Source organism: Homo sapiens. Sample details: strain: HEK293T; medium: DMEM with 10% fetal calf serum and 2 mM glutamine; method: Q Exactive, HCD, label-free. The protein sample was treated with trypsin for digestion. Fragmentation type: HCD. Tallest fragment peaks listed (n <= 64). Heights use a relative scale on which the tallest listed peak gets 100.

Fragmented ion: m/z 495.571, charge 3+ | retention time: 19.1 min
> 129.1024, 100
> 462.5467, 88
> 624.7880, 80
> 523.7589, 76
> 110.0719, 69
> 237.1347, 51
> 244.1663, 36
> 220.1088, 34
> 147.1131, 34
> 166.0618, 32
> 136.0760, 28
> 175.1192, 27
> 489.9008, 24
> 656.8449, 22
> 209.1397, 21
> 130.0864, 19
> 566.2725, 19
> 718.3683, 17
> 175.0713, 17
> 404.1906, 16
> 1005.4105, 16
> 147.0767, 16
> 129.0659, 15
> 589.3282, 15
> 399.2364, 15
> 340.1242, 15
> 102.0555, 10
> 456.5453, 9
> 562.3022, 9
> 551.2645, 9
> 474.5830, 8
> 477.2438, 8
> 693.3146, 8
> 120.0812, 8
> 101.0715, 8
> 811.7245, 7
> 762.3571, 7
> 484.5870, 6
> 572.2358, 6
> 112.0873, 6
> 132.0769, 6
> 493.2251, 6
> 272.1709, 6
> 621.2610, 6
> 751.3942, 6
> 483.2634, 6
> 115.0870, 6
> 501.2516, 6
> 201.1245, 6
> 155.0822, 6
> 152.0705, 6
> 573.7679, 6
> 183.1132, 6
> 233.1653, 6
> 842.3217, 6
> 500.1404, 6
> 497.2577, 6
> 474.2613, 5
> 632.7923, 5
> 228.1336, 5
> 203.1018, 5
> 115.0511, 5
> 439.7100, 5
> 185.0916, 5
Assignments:
147.1131: y1+ +K
244.1663: y2+ +P
404.1906: y3+ +C[+57.0215]
501.2516: y4+ +P
523.7589: y8++
624.7880: y10++ +SD
693.3146: y11++ +H
462.5467: y11+++
237.1347: b2+ +VH
129.1024: y1-H2O+
130.0864: y1-NH3+
209.1397: a2+
489.9008: parent-NH3+++
340.1242: internal-HSD
102.0555: imm. E
110.0719: imm. H
112.0873: imm. R-NH3
136.0760: imm. Y
Possible peptides:
- VHSDERPYPC[+57.0215]PK (prob. 0.99)
Mods: carbamidomethylation on C10; Share of listed intensity explained: 60%; Bond coverage: 7 of 11; Source protein: Transcription factor E4F1 (E4F1, Q66K89); Organism: Homo sapiens